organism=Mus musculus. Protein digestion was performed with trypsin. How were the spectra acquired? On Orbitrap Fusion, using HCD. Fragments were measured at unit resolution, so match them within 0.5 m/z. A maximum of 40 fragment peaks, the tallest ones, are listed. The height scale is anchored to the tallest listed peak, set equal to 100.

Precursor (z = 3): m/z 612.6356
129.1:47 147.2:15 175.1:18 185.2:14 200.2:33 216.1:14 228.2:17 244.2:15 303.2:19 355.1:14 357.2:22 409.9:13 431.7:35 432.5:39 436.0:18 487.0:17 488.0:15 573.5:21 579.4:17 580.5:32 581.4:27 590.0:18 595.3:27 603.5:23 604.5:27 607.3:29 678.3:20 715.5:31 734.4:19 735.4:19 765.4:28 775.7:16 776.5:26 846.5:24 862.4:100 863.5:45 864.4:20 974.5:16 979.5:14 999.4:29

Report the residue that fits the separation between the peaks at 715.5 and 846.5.
The residue matching the gap of 131.0 is methionine (M), residue mass 131.0.

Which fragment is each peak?
147.2 [y1 +K]; 678.3 [y5]; 765.4 [y6 +S]; 862.4 [y7 +P]; 590.0 [y10++ +GMQ]; 175.1 [b2 +SS]; 715.5 [b7]; 846.5 [b8 +M]; 974.5 [b9 +Q]; 129.1 [y1-H2O]; 303.2 [y2 or b3]; 431.7 [y7++ or y11+++]; 863.5 [y7 13C]

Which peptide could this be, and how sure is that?
1. SSKEILGMQPSEMDRK, 99%

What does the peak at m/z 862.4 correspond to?
The ion y7 gives the peak at m/z 862.4; it corresponds to the last 7 residues (PSEMDRK), charge 1+.

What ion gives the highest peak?
Ion y7 is the peak at m/z 862.4: the last 7 residues (PSEMDRK), charge 1+.

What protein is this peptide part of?
Sickle tail protein (Skt, A2AQ25), residues 74 to 89; number of other genes with the same peptide: 1.

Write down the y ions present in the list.
y1, y5, y6, y7 and y10.